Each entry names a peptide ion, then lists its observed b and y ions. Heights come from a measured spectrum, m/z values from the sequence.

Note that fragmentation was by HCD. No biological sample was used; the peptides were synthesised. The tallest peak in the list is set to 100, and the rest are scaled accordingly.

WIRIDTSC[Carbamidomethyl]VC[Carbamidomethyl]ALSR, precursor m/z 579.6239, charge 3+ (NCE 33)
```text
606.303[100.0] "y5"
446.272[36.0] "y4"
705.371[34.0] "y6"
375.235[20.0] "y3"
1032.493[19.0] "b8"
872.462[15.0] "b7"
175.119[14.0] "y1"
684.383[13.0] "b5"
262.151[11.0] "y2"
865.402[11.0] "y7"
785.430[9.0] "b6"
303.655[8.0] "y5^2+"
719.350[8.0] "y12^2+"
775.893[6.0] "y13^2+"
1131.562[5.0] "b9"
436.735[4.0] "b7^2+"
456.272[4.0] "b3"
353.189[2.0] "y6^2+"
393.219[2.0] "b6^2+"
433.205[2.0] "y7^2+"
952.434[2.0] "y8"
300.171[1.0] "b2"
342.695[1.0] "b5^2+"
516.750[1.0] "b8^2+"
```

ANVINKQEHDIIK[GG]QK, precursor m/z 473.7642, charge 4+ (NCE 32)
```text
186.087[100.0] "b2"
517.309[89.0] "y3"
747.905[88.0] "y11^2+"
804.447[50.0] "y12^2+"
575.286[44.0] "b10^2+"
630.393[42.0] "y4"
690.883[41.0] "y10^2+"
536.634[32.0] "y12^3+"
569.656[30.0] "y13^3+"
147.113[28.0] "y1"
275.171[28.0] "y2"
858.504[27.0] "y6"
285.156[24.0] "b3"
743.477[17.0] "y5"
498.939[16.0] "y11^3+"
498.285[15.0] "y7^2+"
607.671[15.0] "y14^3+"
995.563[12.0] "y7"
631.828[11.0] "b11^2+"
688.370[11.0] "b12^2+"
626.836[10.0] "y9^2+"
809.439[9.0] "b13^2+"
449.243[8.0] "b8^2+"
539.962[8.0] "b13^3+"
1124.606[5.0] "y8"
1252.664[5.0] "y9"
398.240[4.0] "b4"
562.807[4.0] "y8^2+"
460.925[3.0] "y10^3+"
315.700[2.0] "y4^2+"
```

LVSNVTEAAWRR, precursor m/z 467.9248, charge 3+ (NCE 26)
```text
595.307[100.0] "y10^2+"
644.841[16.0] "y11^2+"
213.160[6.0] "b2"
551.791[5.0] "y9^2+"
445.236[3.0] "y7^2+"
494.770[2.0] "y8^2+"
175.119[1.0] "y1"
```

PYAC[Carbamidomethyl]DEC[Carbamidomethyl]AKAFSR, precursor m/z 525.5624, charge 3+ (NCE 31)
```text
657.782[100.0] "y11^2+"
739.314[63.0] "y12^2+"
622.263[36.0] "y10^2+"
480.257[25.0] "y4"
261.123[16.0] "b2"
608.352[13.0] "y5"
484.735[11.0] "y8^2+"
409.219[10.0] "y3"
679.389[10.0] "y6"
1083.489[10.0] "y9"
542.248[9.0] "y9^2+"
839.419[8.0] "y7"
262.151[6.0] "y2"
420.213[6.0] "y7^2+"
332.160[5.0] "b3"
607.218[5.0] "b5"
175.119[4.0] "y1"
968.462[4.0] "y8"
1243.519[3.0] "y10"
304.679[2.0] "y5^2+"
340.198[2.0] "y6^2+"
492.191[2.0] "b4"
736.261[2.0] "b6"
```

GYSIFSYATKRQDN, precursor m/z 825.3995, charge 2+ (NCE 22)
```text
759.373[100.0] "b13^2+"
715.357[23.0] "y12^2+"
1082.522[22.0] "y9"
615.299[21.0] "y10^2+"
1229.591[19.0] "y10"
796.889[17.0] "y13^2+"
532.247[16.0] "y4"
832.427[15.0] "y7"
761.390[14.0] "y6"
308.124[11.0] "b3"
995.490[11.0] "y8"
671.841[9.0] "y11^2+"
701.859[9.0] "b12^2+"
660.342[7.0] "y5"
421.208[6.0] "b4"
541.765[4.0] "y9^2+"
1274.653[4.0] "b11"
133.061[3.0] "y1"
221.092[3.0] "b2"
248.088[3.0] "y2"
376.146[3.0] "y3"
889.409[3.0] "b8"
```

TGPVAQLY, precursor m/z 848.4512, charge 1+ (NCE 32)
```text
426.235[100.0] "b5"
554.293[77.0] "b6"
256.129[63.0] "b3"
355.198[54.0] "b4"
667.377[52.0] "b7"
182.081[42.0] "y1"
295.165[36.0] "y2"
690.382[27.0] "y6"
```

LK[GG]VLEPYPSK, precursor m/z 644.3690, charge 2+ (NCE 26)
```text
932.509[100.0] "y8"
591.314[46.0] "y5"
331.198[44.0] "y3"
833.440[42.0] "y7"
356.229[30.0] "b2"
587.827[30.0] "y9^2+"
957.540[30.0] "b7"
697.424[25.0] "b5"
455.298[23.0] "b3"
720.356[17.0] "y6"
568.382[9.0] "b4"
147.113[6.0] "y1"
234.145[4.0] "y2"
1141.625[3.0] "b9"
1174.647[3.0] "y9"
494.261[2.0] "y4"
794.477[2.0] "b6"
```

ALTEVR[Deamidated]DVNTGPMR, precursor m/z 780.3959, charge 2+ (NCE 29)
```text
889.420[100.0] "y8"
1046.505[59.0] "y9"
675.324[50.0] "y6"
460.234[31.0] "y4"
774.393[30.0] "y7"
1145.573[29.0] "y10"
185.128[27.0] "b2"
415.219[26.0] "b4"
561.281[24.0] "y5"
286.176[18.0] "b3"
514.287[16.0] "b5"
403.212[12.0] "y3"
1274.616[11.0] "y11"
175.119[9.0] "y1"
1375.663[8.0] "y12"
573.290[7.0] "y10^2+"
688.335[7.0] "y12^2+"
```

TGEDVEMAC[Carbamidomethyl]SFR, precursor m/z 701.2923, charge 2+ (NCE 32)
```text
900.370[100.0] "y7"
771.328[60.0] "y6"
640.287[43.0] "y5"
403.146[41.0] "b4"
159.076[35.0] "b2"
1114.466[35.0] "y9"
999.439[31.0] "y8"
288.119[22.0] "b3"
569.250[21.0] "y4"
175.119[12.0] "y1"
409.219[11.0] "y3"
502.214[8.0] "b5"
1243.508[5.0] "y10"
322.187[4.0] "y2"
1300.530[4.0] "y11"
631.257[3.0] "b6"
```

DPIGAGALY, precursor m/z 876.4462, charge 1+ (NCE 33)
```text
582.288[100.0] "b7"
511.251[41.0] "b6"
383.193[40.0] "b4"
454.230[38.0] "b5"
695.372[25.0] "b8"
295.165[16.0] "y2"
213.087[15.0] "b2"
326.171[15.0] "b3"
551.282[5.0] "y6"
182.081[2.0] "y1"
761.419[2.0] "y8"
```

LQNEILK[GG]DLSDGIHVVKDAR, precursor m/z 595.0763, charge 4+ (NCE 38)
```text
246.156[100.0] "y2"
588.346[37.0] "y5"
687.415[35.0] "y6"
824.474[28.0] "y7"
598.823[26.0] "y11^2+"
712.878[26.0] "y13^2+"
412.741[24.0] "y7^2+"
242.150[23.0] "b2"
655.365[17.0] "y12^2+"
175.119[15.0] "y1"
485.235[15.0] "b4"
489.278[15.0] "y4"
497.793[15.0] "y9^2+"
833.947[12.0] "y14^2+"
994.579[10.0] "y9"
361.183[9.0] "y3"
555.307[8.0] "y10^2+"
890.489[8.0] "y15^2+"
1196.638[7.0] "y11"
598.320[6.0] "b5"
711.404[5.0] "b6"
1109.606[5.0] "y10"
356.193[4.0] "b3"
1424.749[4.0] "y13"
556.301[3.0] "y14^3+"
593.995[3.0] "y15^3+"
1309.722[2.0] "y12"
```

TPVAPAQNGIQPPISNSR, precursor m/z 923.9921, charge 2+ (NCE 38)
```text
770.416[100.0] "y7"
1478.771[56.0] "y14"
298.176[34.0] "b3"
369.213[26.0] "b4"
199.108[25.0] "b2"
1068.580[22.0] "y10"
898.474[21.0] "y8"
175.119[20.0] "y1"
1182.623[20.0] "y11"
463.226[12.0] "y4"
673.363[11.0] "y6"
1381.718[9.0] "y13"
1310.681[8.0] "y12"
1011.558[7.0] "y9"
262.151[5.0] "y2"
376.194[4.0] "y3"
1648.877[4.0] "y16"
```

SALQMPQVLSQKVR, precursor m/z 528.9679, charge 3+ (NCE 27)
```text
527.822[100.0] "y9^2+"
593.342[83.0] "y10^2+"
657.372[41.0] "y11^2+"
713.914[35.0] "y12^2+"
159.076[19.0] "b2"
1054.637[13.0] "y9"
272.160[9.0] "b3"
617.373[9.0] "y5"
730.457[9.0] "y6"
829.525[6.0] "y7"
400.219[5.0] "b4"
479.296[3.0] "y8^2+"
531.260[3.0] "b5"
175.119[2.0] "y1"
365.732[2.0] "y6^2+"
530.341[2.0] "y4"
749.432[2.0] "y13^2+"
957.584[2.0] "y8"
1185.677[2.0] "y10"
274.187[1.0] "y2"
309.190[1.0] "y5^2+"
705.892[1.0] "b13^2+"
```